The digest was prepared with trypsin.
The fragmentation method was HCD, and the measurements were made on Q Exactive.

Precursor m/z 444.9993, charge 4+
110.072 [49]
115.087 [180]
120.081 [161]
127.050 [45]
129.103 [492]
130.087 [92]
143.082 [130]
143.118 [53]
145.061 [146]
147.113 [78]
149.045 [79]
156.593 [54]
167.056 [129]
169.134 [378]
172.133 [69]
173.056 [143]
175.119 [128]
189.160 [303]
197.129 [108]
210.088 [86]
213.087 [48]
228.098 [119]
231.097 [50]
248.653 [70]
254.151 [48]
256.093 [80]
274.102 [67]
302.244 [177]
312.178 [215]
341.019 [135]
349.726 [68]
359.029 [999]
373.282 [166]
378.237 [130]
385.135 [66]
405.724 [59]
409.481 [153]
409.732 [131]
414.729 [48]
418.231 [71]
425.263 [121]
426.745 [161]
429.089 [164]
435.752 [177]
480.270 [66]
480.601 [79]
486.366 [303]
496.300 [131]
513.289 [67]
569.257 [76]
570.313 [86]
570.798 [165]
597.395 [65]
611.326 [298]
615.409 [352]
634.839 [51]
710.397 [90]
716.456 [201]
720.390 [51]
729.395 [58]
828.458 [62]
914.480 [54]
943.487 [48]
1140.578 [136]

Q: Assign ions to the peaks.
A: H immonium (110.072) | a2 (115.087) | F immonium (120.081) | b2 (143.082) | y2(2+) (156.593) | y1 (175.119) | y4(2+) (248.653) | int(PVG) (254.151) | y2 (312.178) | y15(4+) (409.481) | y15(4+) 13C (409.732) | y3 (425.263) | y13(3+) (480.270) | y13(3+) 13C (480.601) | y4 (496.300) | y14(3+) (513.289) | y10(2+) (570.798) | y5 (611.326) | y11(2+) (634.839) | y6 (710.397) | y8 (914.480) | y10 (1140.578)

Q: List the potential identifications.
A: AAPVGIKPEGFVDALHR, firm